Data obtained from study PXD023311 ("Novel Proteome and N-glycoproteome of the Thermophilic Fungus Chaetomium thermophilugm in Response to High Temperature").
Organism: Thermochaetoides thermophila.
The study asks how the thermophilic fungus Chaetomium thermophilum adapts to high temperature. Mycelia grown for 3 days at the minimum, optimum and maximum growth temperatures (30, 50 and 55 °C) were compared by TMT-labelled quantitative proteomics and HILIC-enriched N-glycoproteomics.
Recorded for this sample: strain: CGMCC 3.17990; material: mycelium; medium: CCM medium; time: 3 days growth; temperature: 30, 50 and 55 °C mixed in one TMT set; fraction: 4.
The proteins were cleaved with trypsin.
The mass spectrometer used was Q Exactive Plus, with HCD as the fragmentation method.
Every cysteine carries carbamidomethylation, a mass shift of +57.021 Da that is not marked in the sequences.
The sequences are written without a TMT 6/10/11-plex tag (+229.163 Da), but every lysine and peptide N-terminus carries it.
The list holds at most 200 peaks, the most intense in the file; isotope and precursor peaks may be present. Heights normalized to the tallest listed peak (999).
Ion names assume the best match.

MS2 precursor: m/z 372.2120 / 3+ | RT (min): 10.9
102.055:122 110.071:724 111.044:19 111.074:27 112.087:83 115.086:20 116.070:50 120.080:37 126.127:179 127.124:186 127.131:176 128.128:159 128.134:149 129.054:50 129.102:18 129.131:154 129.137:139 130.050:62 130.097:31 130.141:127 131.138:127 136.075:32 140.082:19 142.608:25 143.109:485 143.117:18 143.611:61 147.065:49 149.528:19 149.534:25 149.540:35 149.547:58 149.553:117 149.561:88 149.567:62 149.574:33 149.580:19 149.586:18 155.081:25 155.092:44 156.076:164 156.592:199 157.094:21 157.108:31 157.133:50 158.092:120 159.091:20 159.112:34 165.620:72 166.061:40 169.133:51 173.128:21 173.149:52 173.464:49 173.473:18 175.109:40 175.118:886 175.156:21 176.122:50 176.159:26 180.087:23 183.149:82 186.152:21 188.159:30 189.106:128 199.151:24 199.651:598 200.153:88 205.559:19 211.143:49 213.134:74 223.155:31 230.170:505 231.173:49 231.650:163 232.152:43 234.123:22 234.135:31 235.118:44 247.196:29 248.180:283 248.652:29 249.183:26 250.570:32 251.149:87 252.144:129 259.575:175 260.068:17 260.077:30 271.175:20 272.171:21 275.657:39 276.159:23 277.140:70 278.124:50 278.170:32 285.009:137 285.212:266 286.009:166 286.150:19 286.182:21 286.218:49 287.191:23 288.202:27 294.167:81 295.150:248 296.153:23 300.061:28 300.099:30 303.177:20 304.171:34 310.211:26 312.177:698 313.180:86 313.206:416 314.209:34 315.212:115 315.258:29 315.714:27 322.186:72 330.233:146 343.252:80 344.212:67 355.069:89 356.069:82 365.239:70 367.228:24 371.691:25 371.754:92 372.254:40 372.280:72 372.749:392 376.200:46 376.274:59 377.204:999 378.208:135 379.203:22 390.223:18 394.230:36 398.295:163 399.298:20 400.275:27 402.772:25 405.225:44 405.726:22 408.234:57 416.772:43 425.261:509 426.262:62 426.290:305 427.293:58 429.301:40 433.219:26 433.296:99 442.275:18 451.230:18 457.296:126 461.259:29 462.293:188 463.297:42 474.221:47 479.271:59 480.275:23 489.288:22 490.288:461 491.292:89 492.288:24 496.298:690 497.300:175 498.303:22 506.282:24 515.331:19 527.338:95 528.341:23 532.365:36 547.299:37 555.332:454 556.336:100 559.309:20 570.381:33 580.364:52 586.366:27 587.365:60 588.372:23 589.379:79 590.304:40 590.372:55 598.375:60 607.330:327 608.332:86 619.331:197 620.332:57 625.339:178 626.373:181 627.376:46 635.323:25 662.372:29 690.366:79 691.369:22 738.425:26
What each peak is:
175.12  y1 +R
312.18  y2 +H
156.59  y2(2+)
425.26  y3 +L
213.13  y3(2+)
496.30  y4 +A
248.65  y4(2+)
625.34  y5 +E
738.43  y6 +I
377.20  b1 +M(+15.99)
490.29  b2 +I
619.33  b3 +E
690.37  b4 +A
157.11  y1-H2O
158.09  y1-NH3
294.17  y2-H2O
295.15  y2-NH3
408.23  y3-NH3
479.27  y4-NH3
607.33  y5-H2O
304.17  y5-H2O(2+)
426.29  b2-CH4SO
555.33  b3-CH4SO
626.37  b4-CH4SO
462.29  a2
662.37  a4
223.16  int. LH-CO
251.15  int. LH
322.19  int. ALH
451.23  int. EALH
102.06  E immonium
110.07  H immonium
112.09  R-NH3 immonium
230.17  tag ion
126.13  tag reporter
127.12  tag reporter
127.13  tag reporter
128.13  tag reporter
128.13  tag reporter
129.13  tag reporter
129.14  tag reporter
130.14  tag reporter
131.14  tag reporter
111.07  H immonium 13C
157.09  y2(2+) 13C
176.12  y1 13C
231.17  tag ion 13C
296.15  y2-NH3 13C
313.18  y2 13C
378.21  b1 13C
426.26  y3 13C
427.29  b2-CH4SO 13C
463.30  a2 13C
480.28  y4-NH3 13C
491.29  b2 13C
497.30  y4 13C
498.30  y4 13C2
556.34  b3-CH4SO 13C
608.33  y5-H2O 13C
620.33  b3 13C
627.38  b4-CH4SO 13C
691.37  b4 13C
Interpretation: M(+15.99)IEALHR (prob. 0.99)
Modifications: oxidation on M1 | Elemental formula: C45[13C]4H84N13[15N]O13S | Mass error: -2.3 ppm | Matched intensity: 56% | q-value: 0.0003 | Measured neutral mass: 1113.614 Da | Order not fixed by the main ion series: none